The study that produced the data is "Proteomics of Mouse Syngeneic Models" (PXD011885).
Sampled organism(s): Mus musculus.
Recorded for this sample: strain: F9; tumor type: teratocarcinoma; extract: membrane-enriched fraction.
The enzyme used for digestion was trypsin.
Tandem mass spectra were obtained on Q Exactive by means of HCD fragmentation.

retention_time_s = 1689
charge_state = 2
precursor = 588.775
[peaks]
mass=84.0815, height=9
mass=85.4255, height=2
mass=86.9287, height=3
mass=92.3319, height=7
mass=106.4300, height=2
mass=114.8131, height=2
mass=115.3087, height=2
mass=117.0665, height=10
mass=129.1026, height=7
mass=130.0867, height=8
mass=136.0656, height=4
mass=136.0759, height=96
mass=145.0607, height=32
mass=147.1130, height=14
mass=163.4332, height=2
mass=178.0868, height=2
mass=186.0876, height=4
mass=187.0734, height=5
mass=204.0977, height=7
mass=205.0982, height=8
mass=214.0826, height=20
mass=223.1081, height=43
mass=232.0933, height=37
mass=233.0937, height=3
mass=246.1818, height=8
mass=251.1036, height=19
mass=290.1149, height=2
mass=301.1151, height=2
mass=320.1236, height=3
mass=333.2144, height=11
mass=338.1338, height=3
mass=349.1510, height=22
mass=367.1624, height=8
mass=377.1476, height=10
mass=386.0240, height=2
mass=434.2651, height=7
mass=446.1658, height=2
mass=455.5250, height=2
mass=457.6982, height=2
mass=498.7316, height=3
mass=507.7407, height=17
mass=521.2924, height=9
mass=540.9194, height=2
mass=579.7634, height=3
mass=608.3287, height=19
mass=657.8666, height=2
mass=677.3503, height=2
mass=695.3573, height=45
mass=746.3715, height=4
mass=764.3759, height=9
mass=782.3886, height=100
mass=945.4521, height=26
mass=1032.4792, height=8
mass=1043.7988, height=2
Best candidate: SGSYSSSSTSVK
Confidence: high, 99%
Mods: none | Molecular formula: C47H77N13O22 | Calculated mass: 1175.5306 Da | Explained intensity: 86% | Bond coverage: 10 of 11 | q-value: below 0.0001 | Species: Mus musculus
Assigned peaks: y1 at 147.1130, y2 at 246.1818, y3 at 333.2144, y4 at 434.2651, y5 at 521.2924, y6 at 608.3287, y7 at 695.3573, y8 at 782.3886, y9 at 945.4521, y10 at 1032.4792, b2 at 145.0607, b3 at 232.0933, y1-H2O at 129.1026, y1-NH3 at 130.0867, y7-H2O at 677.3503, y8-H2O at 764.3759, y10-H2O^2 at 507.7407, b3-H2O at 214.0826, b4-H2O at 377.1476, a2 at 117.0665, a3 at 204.0977, precursor-H2O^2 at 579.7634, int. SY-CO at 223.1081, int. SY-H2O at 233.0937, int. SY at 251.1036, int. SYS-H2O at 320.1236, int. SYS at 338.1338, imm. K-NH3 at 84.0815, imm. Y at 136.0759